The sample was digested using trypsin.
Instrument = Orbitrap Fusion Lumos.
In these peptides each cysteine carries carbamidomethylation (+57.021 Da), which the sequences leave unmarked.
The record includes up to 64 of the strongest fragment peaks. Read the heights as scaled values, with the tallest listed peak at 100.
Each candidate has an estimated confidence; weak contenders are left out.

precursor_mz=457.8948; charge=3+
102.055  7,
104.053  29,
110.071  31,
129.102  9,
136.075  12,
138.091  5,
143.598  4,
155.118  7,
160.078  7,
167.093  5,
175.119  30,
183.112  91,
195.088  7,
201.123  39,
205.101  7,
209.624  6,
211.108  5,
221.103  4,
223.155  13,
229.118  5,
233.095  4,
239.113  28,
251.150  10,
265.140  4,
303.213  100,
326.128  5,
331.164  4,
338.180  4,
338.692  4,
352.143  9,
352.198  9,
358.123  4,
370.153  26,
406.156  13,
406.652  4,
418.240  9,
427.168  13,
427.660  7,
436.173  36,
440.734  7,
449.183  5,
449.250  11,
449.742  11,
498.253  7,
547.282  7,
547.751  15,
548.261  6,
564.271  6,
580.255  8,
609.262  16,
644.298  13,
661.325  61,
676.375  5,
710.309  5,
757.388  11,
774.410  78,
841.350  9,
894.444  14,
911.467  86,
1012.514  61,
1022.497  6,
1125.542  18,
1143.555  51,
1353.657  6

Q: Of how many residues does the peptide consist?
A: 11 residues in total.

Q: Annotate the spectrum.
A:
ion	m/z
a1	102.055
immonium M	104.053
immonium H	110.071
y2-NH3 2+	143.598
y1	175.119
a2	201.123
int(MT-CO)	205.101
y3 2+	209.624
b2-H2O	211.108
int(TH-H2O)	221.103
int(HI-CO)	223.155
b2	229.118
int(MT)	233.095
int(TH)	239.113
int(HI)	251.150
y4-H2O 2+	265.140
y2	303.213
y5 2+	331.164
int(MTH-H2O)	352.143
int(THI)	352.198
int(MTH)	370.153
y3	418.240
y8-NH3 2+	498.253
y4	547.282
b5-H2O	580.255
y5-NH3	644.298
y5	661.325
y6-NH3	757.388
y6	774.410
y7-NH3	894.444
y7	911.467
y8	1012.514
y9-H2O	1125.542
y9	1143.555

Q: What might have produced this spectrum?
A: EVMTHINEDKR (prob. 99%)